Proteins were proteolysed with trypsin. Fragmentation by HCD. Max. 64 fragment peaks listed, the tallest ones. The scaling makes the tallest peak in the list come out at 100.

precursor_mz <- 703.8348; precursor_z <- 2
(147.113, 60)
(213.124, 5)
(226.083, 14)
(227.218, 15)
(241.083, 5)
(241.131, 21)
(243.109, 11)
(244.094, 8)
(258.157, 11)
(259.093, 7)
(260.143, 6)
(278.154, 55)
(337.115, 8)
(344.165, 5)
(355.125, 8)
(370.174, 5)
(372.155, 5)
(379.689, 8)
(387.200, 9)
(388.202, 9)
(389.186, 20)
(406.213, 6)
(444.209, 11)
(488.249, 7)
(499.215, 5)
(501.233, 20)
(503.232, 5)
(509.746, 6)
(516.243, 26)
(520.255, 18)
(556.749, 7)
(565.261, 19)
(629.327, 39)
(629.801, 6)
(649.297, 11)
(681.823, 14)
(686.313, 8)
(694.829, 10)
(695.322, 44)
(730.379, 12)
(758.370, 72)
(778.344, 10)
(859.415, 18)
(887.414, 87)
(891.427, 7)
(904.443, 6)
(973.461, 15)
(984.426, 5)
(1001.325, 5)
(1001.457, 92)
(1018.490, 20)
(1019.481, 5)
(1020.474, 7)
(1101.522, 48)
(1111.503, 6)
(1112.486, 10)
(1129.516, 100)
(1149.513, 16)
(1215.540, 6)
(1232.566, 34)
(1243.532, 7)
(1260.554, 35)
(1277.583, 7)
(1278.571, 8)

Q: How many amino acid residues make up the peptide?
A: Residues: 11.

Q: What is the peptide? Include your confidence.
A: TREELEENQMK
Chance of being right: 0.99
Could also be: none in contention

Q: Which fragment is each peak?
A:
147.113,y1
226.083,EN-H2O internal
241.083,EE-H2O internal
241.131,b2-NH3
243.109,NQ internal
244.094,EN internal
258.157,b2
259.093,EE internal
260.143,y2-H2O
278.154,y2
370.174,b3-NH3
372.155,ENQ internal
379.689,b6(2+)
387.200,b3
388.202,y3-H2O
389.186,y3-NH3
406.213,y3
444.209,b7(2+)
488.249,a4
499.215,b4-NH3
501.233,b8(2+)
503.232,y4-NH3
516.243,b4
520.255,y4
556.749,b9-NH3(2+)
565.261,b9(2+)
629.327,b5
649.297,y5
694.829,prec-H2O(2+)
695.322,prec-NH3(2+)
730.379,a6
758.370,b6
778.344,y6
859.415,a7
887.414,b7
891.427,y7
973.461,a8
984.426,b8-NH3
1001.457,b8
1020.474,y8
1101.522,a9
1111.503,b9-H2O
1112.486,b9-NH3
1129.516,b9
1149.513,y9
1232.566,a10
1243.532,b10-NH3
1260.554,b10

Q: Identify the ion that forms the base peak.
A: The signal at m/z 1129.516 corresponds to b9, namely the first 9 residues (TREELEENQ), charge 1+.

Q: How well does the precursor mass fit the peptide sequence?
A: The m/z calculates to 703.8326, so the error is +3.1 ppm.